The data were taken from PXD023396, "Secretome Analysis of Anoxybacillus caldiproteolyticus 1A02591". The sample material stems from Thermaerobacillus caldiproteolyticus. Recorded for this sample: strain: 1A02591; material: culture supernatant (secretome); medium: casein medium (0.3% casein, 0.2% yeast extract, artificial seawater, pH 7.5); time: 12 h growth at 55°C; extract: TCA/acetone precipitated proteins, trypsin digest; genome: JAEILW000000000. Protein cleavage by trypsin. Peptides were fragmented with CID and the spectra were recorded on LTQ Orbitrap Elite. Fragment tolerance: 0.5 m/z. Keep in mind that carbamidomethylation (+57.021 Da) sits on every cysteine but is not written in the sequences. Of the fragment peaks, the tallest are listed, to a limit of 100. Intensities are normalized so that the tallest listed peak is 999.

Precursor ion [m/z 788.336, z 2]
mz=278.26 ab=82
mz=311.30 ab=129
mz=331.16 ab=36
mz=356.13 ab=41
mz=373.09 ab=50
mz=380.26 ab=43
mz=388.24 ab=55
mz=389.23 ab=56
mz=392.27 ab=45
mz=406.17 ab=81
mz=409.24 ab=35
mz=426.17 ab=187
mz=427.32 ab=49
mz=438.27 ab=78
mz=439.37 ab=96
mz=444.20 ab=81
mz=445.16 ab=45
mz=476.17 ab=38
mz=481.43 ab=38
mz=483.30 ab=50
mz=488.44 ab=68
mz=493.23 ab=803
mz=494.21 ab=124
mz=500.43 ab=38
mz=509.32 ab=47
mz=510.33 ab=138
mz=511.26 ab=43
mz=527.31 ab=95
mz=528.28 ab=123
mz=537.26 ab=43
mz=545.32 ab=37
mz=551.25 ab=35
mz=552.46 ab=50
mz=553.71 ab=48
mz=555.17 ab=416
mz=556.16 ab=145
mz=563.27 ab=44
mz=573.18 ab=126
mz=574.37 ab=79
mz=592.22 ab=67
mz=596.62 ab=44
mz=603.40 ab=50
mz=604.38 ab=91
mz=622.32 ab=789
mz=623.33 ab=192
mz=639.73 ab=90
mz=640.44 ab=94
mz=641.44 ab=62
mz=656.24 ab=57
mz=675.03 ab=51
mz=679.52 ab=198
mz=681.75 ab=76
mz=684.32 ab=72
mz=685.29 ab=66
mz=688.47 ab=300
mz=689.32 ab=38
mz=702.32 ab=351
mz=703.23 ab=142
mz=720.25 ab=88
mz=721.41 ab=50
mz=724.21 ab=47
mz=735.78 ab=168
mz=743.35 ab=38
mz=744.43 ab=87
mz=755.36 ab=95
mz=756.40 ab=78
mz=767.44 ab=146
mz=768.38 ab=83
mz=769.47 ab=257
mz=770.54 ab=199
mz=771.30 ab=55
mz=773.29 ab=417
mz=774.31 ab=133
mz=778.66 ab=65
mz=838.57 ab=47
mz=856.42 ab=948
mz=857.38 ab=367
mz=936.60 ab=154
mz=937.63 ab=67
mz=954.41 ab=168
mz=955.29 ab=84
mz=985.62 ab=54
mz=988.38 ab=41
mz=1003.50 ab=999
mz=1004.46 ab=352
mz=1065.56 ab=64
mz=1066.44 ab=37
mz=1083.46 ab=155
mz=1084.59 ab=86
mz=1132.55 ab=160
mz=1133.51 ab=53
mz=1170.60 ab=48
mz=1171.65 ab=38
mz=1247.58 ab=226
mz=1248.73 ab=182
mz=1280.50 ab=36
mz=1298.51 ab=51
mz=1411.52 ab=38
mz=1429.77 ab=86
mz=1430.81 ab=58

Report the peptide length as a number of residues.
13 residues long.

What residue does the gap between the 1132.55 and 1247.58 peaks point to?
They sit 115.03 apart, and that matches aspartate (D) (residue mass 115.03).

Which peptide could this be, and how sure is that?
* EAQDEFAYESQMK (0.99)

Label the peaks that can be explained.
mz,ion
278.26,y2
311.30,b3-H2O
388.24,y3-H2O
389.23,y3-NH3
406.17,y3
426.17,b4-H2O
444.20,b4
476.17,y4-NH3
493.23,y4
494.21,y4 iso1
545.32,a5
555.17,b5-H2O
573.18,b5
604.38,y5-H2O
622.32,y5
623.33,y5 iso1
688.47,y11^2
702.32,b6-H2O
703.23,b6-H2O iso1
720.25,b6
721.41,b6 iso1
767.44,y6-H2O
773.29,b7-H2O
856.42,y7
857.38,y7 iso1
954.41,b8
955.29,b8 iso1
1003.50,y8
1004.46,y8 iso1
1083.46,b9
1084.59,b9 iso1
1132.55,y9
1133.51,y9 iso1
1170.60,b10
1171.65,b10 iso1
1247.58,y10
1248.73,y10 iso1
1280.50,b11-H2O
1298.51,b11
1411.52,b12-H2O